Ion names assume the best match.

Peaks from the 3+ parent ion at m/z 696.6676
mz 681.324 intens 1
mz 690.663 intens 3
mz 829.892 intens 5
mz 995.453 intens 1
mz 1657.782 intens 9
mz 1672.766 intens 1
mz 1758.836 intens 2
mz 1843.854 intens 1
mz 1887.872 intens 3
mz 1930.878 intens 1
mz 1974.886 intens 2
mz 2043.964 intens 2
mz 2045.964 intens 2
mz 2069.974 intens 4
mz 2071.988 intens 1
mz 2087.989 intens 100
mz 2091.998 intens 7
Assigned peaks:
1657.782,y15
1758.836,y16 +T
1887.872,y17 +E
1974.886,y18 +S
690.663,precursor-H2O+++
2087.989,precursor
Candidates:
* LSETPGAVSVISQESYINR with a calcium ion in place of two protons (+37.947 Da) (unlocalised)	weak, 40%
Observed mass: 2086.981 Da

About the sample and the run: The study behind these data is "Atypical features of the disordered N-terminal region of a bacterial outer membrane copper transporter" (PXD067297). Sample: Caulobacter vibrioides NA1000. Enzymatic digestion was performed using trypsin. The experiment used timsTOF Pro as its mass spectrometer.